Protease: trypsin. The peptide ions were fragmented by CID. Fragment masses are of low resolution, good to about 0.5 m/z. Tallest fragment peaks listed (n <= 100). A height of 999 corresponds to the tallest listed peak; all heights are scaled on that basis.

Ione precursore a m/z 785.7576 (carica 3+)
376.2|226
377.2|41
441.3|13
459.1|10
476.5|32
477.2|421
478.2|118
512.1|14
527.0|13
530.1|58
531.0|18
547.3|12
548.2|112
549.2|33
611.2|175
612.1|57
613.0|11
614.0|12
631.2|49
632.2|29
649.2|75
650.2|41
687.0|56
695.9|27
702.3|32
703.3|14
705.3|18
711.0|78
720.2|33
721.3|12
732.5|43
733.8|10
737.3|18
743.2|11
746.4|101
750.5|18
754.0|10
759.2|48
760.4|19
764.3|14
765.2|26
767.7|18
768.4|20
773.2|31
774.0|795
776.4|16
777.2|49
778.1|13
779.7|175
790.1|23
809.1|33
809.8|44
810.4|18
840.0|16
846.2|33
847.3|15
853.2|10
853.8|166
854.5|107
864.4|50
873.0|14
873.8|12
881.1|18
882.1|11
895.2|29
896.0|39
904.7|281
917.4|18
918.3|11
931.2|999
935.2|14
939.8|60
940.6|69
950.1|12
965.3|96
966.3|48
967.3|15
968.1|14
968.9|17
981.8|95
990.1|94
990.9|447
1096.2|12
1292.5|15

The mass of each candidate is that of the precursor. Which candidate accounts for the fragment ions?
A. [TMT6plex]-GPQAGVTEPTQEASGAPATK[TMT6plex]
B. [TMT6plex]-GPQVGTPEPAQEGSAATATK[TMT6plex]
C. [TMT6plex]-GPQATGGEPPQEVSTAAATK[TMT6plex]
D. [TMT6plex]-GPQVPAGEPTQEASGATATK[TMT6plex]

D - [TMT6plex]-GPQVPAGEPTQEASGATATK[TMT6plex].

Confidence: 0.99
Fragment matches:
- y1, 376.2
- y2, 477.2
- y3, 548.2
- y4, 649.2
- y5, 720.2
- y6, 777.2
- y7, 864.4
- y12²⁺, 695.9
- b4, 611.2
- b8, 965.3
- b12²⁺, 711.0
- b13²⁺, 746.4
- b14²⁺, 790.1
- b16²⁺, 853.8
- b17²⁺, 904.7
- b18²⁺, 939.8
- b19²⁺, 990.9
- b18-H2O²⁺, 931.2
- y1 isotope, 377.2
- y2 isotope, 478.2
- y3 isotope, 549.2
- b4 isotope, 612.1
- y4 isotope, 650.2
- y5 isotope, 721.3
- y6 isotope, 778.1
- b8 isotope, 966.3